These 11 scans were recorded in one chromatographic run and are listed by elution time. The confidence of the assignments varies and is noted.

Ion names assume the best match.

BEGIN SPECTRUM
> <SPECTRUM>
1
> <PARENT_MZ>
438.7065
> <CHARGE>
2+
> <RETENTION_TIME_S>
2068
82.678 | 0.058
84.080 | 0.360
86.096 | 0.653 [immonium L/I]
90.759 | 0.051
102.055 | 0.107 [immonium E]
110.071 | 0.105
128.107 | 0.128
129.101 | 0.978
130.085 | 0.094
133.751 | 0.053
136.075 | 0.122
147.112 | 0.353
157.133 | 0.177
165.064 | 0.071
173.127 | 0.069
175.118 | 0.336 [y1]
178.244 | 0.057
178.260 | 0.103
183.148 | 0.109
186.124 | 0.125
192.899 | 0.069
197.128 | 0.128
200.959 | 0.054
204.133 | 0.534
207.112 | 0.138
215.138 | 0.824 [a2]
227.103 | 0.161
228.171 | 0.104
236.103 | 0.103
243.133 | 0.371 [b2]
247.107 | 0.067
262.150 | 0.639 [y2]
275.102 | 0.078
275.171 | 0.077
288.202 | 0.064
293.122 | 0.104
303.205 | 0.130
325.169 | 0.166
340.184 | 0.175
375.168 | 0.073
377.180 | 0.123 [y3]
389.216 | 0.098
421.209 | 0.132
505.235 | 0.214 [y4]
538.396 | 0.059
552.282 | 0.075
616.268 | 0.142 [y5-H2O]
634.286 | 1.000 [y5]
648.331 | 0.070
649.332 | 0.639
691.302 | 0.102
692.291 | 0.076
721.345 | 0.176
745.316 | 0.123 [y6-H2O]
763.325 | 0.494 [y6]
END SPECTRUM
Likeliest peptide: LEEQDSR [99%]

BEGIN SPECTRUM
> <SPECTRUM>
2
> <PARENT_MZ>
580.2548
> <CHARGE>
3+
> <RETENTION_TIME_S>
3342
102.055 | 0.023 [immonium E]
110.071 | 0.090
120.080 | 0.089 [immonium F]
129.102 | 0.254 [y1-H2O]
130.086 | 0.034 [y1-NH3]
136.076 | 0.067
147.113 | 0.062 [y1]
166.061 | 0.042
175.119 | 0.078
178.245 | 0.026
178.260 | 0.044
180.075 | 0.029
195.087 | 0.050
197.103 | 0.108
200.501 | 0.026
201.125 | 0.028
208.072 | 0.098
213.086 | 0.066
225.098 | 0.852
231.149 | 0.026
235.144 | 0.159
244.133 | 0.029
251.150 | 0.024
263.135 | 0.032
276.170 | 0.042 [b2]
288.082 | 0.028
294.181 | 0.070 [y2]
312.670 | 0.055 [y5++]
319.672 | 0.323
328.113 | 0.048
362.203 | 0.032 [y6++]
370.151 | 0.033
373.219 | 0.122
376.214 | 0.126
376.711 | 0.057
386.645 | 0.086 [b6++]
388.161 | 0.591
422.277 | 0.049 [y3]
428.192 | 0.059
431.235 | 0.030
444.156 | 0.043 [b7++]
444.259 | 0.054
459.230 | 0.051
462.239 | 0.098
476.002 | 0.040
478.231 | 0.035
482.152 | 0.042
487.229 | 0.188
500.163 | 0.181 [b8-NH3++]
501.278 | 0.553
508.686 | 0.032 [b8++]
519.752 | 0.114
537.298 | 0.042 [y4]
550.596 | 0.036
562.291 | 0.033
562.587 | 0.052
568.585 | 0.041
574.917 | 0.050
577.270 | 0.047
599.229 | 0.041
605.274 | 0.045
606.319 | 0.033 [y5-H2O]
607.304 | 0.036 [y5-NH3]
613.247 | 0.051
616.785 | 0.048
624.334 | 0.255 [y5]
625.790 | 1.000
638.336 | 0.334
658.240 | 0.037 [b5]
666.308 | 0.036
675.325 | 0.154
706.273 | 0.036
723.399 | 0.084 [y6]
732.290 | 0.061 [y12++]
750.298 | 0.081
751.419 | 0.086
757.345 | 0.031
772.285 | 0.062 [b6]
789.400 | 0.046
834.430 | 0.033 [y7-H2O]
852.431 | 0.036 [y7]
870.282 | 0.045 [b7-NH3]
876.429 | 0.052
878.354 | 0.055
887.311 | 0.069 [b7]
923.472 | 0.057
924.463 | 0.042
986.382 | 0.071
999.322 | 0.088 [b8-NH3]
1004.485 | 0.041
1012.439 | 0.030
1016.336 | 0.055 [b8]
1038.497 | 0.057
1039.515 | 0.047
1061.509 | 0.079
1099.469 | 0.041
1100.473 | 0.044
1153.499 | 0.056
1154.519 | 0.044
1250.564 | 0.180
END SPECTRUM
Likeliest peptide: FKNEDNDEVSDKFK plus an aluminium ion in place of three protons (+23.958 Da), site not determined [90%]

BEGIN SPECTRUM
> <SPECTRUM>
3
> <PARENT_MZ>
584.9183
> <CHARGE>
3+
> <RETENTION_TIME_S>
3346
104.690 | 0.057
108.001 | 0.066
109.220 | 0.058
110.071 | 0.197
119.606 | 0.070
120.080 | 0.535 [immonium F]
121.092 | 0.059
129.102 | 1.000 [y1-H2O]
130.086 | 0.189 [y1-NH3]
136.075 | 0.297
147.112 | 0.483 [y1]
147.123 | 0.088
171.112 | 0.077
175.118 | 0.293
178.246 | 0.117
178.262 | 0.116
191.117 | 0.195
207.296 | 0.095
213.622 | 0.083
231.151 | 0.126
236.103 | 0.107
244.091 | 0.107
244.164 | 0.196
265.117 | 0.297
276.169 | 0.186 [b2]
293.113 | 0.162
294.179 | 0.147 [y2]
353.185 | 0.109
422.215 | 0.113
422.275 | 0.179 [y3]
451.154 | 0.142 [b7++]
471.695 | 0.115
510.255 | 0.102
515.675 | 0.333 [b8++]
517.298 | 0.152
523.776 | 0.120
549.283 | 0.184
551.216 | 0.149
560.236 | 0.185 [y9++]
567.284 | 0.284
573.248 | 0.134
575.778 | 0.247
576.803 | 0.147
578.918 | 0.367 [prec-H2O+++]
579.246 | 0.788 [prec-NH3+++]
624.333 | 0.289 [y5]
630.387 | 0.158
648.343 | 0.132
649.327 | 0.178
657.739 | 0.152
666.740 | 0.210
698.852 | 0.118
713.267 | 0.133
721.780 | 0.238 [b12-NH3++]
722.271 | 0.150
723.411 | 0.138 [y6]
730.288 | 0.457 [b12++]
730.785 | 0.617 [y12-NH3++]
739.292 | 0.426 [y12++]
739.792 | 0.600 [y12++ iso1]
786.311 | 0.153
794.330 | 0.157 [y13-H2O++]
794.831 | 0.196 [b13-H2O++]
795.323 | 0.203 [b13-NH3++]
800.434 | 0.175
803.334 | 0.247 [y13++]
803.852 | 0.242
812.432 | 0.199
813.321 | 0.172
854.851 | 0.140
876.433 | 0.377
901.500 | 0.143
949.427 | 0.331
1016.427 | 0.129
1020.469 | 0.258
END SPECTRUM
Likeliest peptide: FKNEDNDEVSDKFK with a calcium ion in place of two protons (+37.947 Da) (unlocalised) [90%]

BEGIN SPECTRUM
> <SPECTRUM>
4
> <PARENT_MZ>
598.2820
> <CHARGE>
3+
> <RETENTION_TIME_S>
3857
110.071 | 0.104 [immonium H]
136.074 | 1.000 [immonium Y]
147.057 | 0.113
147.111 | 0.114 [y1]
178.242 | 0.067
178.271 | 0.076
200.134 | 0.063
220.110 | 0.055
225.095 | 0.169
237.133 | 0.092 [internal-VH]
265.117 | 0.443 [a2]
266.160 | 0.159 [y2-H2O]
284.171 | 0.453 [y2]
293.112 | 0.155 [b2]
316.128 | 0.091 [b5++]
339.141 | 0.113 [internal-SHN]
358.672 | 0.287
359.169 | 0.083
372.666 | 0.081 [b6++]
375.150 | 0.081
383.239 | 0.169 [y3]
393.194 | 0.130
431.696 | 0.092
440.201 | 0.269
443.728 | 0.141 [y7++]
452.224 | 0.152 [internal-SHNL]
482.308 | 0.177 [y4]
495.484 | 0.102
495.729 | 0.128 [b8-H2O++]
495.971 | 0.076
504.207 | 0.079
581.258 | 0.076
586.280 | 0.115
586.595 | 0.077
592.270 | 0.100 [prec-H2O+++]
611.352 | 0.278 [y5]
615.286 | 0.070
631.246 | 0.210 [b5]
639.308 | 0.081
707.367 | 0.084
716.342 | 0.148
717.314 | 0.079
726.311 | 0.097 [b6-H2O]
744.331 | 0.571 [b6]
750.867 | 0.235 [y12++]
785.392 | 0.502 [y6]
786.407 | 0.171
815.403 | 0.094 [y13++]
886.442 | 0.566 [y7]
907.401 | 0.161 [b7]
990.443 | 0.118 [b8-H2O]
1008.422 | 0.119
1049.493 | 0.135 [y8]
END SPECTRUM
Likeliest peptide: YESHNLYTC[+71.0371]EVVHK [90%]

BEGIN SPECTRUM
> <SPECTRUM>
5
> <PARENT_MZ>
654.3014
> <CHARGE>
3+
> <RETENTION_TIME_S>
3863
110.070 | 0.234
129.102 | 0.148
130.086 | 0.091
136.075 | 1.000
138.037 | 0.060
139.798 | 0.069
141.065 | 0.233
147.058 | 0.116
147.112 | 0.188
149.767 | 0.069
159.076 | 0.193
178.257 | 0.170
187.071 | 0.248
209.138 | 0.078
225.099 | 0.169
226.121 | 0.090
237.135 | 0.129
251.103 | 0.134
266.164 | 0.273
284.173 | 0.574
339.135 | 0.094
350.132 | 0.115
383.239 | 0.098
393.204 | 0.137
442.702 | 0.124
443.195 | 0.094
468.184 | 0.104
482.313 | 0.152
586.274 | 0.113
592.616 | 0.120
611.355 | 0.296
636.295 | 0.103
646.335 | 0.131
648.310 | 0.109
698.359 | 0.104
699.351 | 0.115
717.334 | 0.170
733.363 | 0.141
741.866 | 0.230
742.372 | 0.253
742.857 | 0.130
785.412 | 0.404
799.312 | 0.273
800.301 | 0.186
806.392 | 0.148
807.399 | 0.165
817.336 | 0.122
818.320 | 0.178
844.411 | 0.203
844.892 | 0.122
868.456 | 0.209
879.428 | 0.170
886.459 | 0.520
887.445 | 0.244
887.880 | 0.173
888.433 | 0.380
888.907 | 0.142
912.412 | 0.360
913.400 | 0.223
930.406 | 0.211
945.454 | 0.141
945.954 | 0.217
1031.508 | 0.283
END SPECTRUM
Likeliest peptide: unknown

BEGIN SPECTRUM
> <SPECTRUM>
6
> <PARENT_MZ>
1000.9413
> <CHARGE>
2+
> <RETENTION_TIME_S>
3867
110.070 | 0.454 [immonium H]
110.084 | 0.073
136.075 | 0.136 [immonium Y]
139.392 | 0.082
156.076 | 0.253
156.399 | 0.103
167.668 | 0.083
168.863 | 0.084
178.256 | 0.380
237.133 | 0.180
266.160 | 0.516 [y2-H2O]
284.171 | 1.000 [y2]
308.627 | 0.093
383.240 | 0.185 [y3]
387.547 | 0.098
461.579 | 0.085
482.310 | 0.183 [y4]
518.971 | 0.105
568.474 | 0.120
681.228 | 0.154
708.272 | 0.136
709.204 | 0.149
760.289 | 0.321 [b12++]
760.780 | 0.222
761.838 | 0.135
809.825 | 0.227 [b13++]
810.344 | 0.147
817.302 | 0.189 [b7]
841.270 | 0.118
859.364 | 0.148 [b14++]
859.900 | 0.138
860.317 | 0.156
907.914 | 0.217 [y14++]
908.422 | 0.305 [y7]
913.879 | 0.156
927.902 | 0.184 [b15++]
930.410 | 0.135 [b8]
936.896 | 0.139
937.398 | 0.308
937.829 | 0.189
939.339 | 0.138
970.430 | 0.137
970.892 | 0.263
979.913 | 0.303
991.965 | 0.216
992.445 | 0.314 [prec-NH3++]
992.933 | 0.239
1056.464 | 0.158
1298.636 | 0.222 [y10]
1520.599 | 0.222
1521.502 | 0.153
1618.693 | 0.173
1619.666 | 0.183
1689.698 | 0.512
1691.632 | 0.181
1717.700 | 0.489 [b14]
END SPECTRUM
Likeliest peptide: ADYESHNLYTC(pam)EVVHK plus a sodium ion in place of a proton (+21.982 Da), site not determined [40%]; or something else [60%]

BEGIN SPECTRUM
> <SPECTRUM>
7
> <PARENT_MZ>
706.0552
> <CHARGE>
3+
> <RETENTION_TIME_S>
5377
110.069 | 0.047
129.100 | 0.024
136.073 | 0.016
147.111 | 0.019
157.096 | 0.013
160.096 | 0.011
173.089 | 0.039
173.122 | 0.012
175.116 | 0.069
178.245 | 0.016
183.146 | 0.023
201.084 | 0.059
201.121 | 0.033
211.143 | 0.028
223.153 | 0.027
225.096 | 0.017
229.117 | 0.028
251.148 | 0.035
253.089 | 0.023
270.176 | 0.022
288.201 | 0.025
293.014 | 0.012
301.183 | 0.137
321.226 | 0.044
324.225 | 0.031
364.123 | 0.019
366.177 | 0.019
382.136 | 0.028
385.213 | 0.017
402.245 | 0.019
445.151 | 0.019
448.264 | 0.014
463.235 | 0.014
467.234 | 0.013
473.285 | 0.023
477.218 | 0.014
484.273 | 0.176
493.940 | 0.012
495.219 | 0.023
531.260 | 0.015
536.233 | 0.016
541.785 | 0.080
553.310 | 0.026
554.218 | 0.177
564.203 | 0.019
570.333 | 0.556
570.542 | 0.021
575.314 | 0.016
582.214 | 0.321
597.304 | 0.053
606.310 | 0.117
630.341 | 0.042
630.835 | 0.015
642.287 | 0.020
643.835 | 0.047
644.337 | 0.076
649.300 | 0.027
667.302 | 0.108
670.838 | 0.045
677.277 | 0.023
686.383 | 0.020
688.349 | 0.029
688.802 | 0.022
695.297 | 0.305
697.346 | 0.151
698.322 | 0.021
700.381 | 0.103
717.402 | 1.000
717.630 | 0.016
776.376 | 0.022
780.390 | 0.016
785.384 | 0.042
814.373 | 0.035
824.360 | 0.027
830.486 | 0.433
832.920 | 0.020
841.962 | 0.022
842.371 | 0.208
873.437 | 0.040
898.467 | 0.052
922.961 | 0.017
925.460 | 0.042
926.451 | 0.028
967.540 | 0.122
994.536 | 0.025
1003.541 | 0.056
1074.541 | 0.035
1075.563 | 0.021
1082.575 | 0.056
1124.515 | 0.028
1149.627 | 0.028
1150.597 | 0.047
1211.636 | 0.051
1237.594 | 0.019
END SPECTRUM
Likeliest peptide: no reliable match

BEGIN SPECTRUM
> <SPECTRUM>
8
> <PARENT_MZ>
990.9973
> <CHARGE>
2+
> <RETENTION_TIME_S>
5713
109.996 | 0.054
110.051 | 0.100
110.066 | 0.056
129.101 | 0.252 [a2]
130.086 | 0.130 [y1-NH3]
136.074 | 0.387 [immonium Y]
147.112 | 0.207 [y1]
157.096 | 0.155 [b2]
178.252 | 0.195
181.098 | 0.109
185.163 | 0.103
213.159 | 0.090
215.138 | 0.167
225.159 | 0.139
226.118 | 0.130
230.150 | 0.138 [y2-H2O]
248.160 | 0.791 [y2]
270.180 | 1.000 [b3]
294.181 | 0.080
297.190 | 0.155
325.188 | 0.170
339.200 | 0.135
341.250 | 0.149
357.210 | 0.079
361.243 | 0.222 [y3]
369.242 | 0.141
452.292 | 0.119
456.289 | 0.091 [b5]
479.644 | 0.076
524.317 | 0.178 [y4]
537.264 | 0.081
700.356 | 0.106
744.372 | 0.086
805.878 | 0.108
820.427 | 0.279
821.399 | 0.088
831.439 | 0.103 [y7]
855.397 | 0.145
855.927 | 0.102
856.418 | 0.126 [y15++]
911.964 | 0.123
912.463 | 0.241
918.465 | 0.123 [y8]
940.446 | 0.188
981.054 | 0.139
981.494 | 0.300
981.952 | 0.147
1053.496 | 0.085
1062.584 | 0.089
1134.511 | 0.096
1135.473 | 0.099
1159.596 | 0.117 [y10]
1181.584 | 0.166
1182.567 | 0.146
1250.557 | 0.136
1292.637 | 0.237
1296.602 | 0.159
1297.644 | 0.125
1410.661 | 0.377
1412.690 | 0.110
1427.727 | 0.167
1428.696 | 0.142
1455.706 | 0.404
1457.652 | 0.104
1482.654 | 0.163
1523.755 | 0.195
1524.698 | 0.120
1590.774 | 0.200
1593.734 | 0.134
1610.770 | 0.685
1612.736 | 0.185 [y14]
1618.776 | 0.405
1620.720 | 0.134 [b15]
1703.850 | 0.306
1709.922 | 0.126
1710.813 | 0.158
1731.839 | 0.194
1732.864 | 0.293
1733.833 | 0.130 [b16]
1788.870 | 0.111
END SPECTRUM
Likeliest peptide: GVLVSLNDQISSGYYITK plus an aluminium ion in place of three protons (+23.958 Da), site not determined [90%]

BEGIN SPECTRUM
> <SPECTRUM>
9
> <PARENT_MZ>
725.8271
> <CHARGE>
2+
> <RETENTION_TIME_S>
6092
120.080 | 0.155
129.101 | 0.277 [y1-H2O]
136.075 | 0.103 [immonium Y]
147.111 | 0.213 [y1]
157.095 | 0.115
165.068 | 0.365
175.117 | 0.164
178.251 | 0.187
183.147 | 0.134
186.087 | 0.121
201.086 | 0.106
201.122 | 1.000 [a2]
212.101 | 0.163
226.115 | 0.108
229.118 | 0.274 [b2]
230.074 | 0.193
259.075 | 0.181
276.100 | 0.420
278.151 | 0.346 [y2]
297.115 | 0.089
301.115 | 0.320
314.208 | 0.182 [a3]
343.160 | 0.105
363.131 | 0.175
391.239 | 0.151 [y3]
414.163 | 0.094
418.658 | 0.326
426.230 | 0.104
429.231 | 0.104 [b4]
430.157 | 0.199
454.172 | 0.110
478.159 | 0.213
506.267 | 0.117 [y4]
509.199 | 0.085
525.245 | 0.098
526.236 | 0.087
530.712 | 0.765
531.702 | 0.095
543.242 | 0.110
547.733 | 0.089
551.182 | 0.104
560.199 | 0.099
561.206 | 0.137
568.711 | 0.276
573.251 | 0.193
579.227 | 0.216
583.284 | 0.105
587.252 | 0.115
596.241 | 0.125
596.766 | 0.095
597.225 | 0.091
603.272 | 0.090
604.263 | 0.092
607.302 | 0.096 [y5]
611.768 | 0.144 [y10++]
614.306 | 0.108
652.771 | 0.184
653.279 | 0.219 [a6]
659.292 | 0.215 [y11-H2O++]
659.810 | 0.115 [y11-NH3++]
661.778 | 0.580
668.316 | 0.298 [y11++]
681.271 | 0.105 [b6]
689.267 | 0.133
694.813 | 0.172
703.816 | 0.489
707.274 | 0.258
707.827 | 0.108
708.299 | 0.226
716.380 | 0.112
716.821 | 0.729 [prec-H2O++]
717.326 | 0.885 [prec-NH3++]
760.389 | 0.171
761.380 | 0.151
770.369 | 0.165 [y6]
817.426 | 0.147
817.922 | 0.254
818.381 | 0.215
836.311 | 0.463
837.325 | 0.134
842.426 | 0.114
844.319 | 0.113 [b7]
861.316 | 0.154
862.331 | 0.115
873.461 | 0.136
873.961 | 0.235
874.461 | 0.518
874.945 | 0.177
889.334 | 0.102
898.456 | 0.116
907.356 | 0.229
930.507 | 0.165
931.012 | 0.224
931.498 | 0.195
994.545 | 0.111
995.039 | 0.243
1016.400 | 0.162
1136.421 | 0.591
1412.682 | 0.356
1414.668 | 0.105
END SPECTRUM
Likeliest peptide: DILSVDYTDIMK + a calcium ion in place of two protons (+37.947 Da) (site open) [75%]; or something else [25%]

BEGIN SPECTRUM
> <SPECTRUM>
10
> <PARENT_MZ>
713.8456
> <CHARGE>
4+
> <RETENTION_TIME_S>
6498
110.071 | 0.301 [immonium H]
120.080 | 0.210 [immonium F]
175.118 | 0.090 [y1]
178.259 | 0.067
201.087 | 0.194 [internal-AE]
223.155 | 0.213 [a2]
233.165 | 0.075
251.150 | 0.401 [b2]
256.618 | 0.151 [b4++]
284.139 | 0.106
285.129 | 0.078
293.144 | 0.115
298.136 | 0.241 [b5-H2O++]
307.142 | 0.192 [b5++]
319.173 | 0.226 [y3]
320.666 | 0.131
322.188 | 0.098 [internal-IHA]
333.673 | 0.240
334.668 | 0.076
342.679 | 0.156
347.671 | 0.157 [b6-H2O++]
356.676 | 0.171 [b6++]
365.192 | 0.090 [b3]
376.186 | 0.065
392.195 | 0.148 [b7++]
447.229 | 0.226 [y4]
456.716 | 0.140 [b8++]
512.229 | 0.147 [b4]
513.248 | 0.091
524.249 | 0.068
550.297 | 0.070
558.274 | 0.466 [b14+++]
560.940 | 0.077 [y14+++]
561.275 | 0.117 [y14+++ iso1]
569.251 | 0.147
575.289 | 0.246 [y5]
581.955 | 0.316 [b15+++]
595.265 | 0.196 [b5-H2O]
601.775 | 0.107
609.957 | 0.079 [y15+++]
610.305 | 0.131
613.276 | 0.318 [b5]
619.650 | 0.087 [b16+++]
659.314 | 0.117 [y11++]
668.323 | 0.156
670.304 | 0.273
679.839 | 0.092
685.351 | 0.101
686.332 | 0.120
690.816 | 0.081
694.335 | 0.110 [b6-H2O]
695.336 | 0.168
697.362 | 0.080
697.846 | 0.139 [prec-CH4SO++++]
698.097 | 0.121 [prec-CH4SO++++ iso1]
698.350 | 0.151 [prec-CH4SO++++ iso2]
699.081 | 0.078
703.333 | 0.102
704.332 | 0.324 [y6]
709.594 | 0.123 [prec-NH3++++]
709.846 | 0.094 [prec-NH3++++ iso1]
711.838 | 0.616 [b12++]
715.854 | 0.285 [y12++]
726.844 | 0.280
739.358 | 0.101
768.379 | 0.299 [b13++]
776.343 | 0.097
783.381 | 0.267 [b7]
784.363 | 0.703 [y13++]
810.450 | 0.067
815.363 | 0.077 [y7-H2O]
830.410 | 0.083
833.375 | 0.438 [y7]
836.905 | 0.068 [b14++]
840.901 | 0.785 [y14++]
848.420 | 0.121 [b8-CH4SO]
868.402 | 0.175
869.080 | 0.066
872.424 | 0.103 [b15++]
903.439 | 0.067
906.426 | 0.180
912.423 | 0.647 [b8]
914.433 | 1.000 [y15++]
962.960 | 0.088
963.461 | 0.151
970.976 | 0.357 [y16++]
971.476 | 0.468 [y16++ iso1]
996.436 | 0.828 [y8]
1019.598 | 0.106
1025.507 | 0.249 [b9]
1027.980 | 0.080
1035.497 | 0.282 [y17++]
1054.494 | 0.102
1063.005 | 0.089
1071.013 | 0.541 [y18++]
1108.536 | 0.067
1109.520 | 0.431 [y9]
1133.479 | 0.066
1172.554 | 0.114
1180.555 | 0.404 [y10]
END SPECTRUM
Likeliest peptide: HLNM(ox)TVAELFLDIHAIYEEQQGSR plus a sodium ion in place of a proton (+21.982 Da), site not determined [90%]

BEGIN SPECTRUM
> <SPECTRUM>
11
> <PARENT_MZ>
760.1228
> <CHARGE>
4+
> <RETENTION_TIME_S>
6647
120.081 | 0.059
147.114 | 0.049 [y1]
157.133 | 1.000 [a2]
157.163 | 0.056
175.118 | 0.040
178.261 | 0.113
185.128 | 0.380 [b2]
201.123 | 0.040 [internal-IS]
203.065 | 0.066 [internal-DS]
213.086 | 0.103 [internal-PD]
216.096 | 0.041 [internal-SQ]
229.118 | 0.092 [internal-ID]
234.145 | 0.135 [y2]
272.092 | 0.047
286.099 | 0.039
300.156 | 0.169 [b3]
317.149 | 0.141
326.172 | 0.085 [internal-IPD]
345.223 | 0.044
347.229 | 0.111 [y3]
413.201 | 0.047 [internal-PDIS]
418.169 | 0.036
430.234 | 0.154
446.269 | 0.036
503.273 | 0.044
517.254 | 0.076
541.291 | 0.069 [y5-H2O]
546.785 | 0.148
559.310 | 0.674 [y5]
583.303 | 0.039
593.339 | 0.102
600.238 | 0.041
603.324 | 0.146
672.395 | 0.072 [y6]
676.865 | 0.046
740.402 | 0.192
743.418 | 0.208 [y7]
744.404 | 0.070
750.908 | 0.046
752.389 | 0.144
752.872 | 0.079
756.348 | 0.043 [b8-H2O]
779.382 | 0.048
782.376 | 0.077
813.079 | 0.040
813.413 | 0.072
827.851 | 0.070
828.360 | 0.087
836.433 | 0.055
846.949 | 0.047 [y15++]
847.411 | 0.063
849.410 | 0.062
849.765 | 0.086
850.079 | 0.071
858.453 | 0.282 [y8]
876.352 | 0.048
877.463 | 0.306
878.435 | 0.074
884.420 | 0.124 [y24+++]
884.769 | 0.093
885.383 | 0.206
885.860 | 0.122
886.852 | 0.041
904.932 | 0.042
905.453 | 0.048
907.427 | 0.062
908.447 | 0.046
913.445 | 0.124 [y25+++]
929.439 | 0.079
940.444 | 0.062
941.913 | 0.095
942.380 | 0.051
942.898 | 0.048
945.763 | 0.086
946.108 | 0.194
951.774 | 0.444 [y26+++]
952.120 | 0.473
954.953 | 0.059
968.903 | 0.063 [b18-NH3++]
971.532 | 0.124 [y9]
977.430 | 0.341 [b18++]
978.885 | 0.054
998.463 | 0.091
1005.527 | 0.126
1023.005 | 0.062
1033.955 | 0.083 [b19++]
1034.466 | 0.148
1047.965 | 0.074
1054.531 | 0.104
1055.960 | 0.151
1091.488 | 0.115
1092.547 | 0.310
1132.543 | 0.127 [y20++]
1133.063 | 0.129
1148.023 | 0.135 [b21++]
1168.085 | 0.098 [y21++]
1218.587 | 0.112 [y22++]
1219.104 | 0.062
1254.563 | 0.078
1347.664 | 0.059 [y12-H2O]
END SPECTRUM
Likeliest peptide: AIDSSQTAGYHVDLTIQDLLDAIPDISK and a calcium ion in place of two protons (+37.947 Da), position not fixed by the fragments [90%]

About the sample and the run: The sample: organism: Saccharomyces cerevisiae. Cleavage enzyme: trypsin. Fragmentation method: HCD.